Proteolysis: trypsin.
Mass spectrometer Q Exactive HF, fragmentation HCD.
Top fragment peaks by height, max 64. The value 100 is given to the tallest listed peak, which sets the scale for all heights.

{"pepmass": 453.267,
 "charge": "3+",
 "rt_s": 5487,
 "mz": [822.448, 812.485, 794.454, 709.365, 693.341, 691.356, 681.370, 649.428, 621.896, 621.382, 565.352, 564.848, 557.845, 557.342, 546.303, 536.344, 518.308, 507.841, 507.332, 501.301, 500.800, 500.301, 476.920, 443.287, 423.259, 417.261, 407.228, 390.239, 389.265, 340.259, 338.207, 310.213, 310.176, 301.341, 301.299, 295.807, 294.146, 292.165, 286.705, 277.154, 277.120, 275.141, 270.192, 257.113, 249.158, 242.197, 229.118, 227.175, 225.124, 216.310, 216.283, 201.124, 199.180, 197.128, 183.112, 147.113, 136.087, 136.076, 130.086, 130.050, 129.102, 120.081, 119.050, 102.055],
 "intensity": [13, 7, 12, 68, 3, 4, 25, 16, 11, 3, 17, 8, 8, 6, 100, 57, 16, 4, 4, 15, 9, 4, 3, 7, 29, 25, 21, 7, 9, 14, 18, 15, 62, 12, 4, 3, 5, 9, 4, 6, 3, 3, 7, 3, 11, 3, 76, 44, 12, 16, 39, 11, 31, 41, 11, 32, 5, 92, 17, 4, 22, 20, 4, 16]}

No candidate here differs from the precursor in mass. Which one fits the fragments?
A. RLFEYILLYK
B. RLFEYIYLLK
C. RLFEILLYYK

A, i.e. RLFEYILLYK. Totals of matched b and y ions: 11 for A, 9 for B and 7 for C.

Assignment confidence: 0.99
Interpreted peaks: b4 = 546.303, immonium Y = 136.076, b5 = 709.365, y2 = 310.176, y4 = 536.344, int. IL = 227.175, y1 = 147.113, int. IL-CO = 199.180, y3 = 423.259, b3 = 417.261, a5 = 681.370, y1-H2O = 129.102, immonium F = 120.081, y1-NH3 = 130.086, a4 = 518.308, immonium E = 102.055, y5 = 649.428, int. ILL = 340.259, b6 = 822.448, a6 = 794.454, int. YI-CO = 249.158, y2-H2O = 292.165, a3 = 389.265, b2 = 270.192, int. YIL = 390.239, y6 = 812.485, int. YI = 277.154, b5-H2O = 691.356, a2 = 242.197, int. FE = 277.120